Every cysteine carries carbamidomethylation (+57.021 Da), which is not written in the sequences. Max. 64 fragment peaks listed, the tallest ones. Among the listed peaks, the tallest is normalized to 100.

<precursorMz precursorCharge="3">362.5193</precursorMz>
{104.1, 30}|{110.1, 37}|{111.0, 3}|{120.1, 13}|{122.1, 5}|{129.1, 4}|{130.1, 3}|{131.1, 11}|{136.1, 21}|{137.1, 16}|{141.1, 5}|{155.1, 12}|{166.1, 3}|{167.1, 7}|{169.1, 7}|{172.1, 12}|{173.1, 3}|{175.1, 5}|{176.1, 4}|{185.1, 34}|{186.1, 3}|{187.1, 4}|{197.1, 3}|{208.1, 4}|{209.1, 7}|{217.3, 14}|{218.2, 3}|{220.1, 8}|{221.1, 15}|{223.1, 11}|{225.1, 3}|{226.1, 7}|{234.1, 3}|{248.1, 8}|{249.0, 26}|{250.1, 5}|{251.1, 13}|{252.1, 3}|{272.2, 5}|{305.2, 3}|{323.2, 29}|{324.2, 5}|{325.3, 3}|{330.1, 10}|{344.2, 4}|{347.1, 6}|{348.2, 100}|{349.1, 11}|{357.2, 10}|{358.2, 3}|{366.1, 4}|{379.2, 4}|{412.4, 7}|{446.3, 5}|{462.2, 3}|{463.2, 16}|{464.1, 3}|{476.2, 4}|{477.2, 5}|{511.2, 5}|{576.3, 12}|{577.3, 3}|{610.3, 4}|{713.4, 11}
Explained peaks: 185.1 (y(1) +R(+10.01)), 348.2 (y(2) +Y), 463.2 (y(3) +D), 576.3 (y(4) +I), 713.4 (y(5) +H), 357.2 (y(5)^2), 167.1 (y(1)-18), 330.1 (y(2)-18), 104.1 (Imm-M), 110.1 (Imm-H), 136.1 (Imm-Y), 464.1 (y(3) 13C), 577.3 (y(4) 13C)
ID: MLQHIDYR(+10.01) 0.98
Modifications: a heavy SILAC label on R8 | Formula: C41[13C]6H74N10[15N]4O13S | Matched intensity: 45% | Bond coverage: 5 of 7 | Order not shown by the fragments: M1-Q3

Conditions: The specimen is from Homo sapiens. Spectra from Orbitrap Fusion. Fragment masses are of low resolution, good to about 0.5 m/z.